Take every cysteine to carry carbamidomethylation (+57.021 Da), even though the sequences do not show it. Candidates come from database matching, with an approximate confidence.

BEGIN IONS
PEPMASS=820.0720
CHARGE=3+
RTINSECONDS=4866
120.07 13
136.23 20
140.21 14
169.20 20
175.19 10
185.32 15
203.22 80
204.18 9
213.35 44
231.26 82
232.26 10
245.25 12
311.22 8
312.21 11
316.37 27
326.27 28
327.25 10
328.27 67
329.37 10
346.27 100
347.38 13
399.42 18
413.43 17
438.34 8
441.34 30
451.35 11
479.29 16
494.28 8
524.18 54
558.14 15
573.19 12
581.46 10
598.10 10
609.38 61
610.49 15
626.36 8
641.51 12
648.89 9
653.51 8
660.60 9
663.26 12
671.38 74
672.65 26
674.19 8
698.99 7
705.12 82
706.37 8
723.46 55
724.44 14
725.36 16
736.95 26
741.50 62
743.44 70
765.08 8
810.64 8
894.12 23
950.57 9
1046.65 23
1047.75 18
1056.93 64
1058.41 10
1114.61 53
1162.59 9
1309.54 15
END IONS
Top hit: TEDPDLPAFYFDPLIN[Deamidated]PISHR
Match probability: 0.85
Modifications: deamidation on N16
Molecular formula: C114H164N26O35
Calculated monoisotopic mass: 2457.1852 Da
Mass error: +3.6 ppm
Backbone bonds with an ion: 12 of 20
Explained peaks: 120.07 imm(F) | 136.23 imm(Y) | 175.19 y1+ | 203.22 a2+ | 231.26 b2+ | 312.21 y2+ | 328.27 b3-H2O+ | 346.27 b3+ | 399.42 y3+ | 609.38 y5+ | 610.49 y5+ 13C | 648.89 b11++ | 653.51 b6-H2O+ | 671.38 b6+ | 705.12 y18+++ | 736.95 y12++ | 743.44 y19+++ | 810.64 y13++ | 950.57 y8+ | 1047.75 y9+ | 1056.93 y18++ | 1114.61 y19++

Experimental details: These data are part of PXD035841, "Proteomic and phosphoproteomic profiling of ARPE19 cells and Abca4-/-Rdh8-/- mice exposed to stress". Species listed for the study: Homo sapiens and Mus musculus. For digestion, trypsin was used. Instrument: Orbitrap Fusion Lumos; fragmentation: HCD. MS2 resolution: low (0.5 m/z tolerance).